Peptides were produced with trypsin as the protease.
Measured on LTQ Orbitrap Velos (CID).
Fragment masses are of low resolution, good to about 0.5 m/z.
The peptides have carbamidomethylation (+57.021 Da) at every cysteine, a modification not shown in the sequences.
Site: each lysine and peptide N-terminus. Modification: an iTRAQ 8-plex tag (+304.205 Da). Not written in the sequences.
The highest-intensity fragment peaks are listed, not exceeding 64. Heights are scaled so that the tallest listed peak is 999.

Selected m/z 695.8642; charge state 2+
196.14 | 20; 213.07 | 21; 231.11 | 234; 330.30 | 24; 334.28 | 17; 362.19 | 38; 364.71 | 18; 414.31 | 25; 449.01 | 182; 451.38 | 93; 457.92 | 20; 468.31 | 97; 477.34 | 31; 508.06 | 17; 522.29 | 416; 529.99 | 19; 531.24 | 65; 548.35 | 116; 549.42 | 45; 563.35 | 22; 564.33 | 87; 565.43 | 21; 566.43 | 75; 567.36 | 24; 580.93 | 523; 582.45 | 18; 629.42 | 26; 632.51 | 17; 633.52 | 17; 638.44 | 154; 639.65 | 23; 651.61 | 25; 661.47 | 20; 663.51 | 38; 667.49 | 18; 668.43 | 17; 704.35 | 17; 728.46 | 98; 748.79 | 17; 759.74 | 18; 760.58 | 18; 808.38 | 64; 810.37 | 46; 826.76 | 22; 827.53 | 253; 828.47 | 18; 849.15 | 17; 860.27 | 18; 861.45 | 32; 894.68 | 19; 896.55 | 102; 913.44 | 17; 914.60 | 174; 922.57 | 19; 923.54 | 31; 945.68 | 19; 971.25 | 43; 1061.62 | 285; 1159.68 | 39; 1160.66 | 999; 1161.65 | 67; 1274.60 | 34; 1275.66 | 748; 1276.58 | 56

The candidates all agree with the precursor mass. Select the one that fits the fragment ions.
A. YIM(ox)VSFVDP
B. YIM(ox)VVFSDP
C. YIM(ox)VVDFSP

Select A (YIM(ox)VSFVDP). How many b and y ions does each candidate match? 15 for A, 11 for B and 9 for C.

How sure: very strong, 99%
Peak annotations:
213.07,y2-H2O
231.11,y2
330.30,y3
468.31,b1
477.34,y4
563.35,b2-H2O
564.33,y5
565.43,y5 isotope
663.51,y6
728.46,b3
810.37,y7
827.53,b4
828.47,b4 isotope
896.55,b5-H2O
914.60,b5
923.54,y8
1061.62,b6
1160.66,b7
1161.65,b7 isotope
1275.66,b8
1276.58,b8 isotope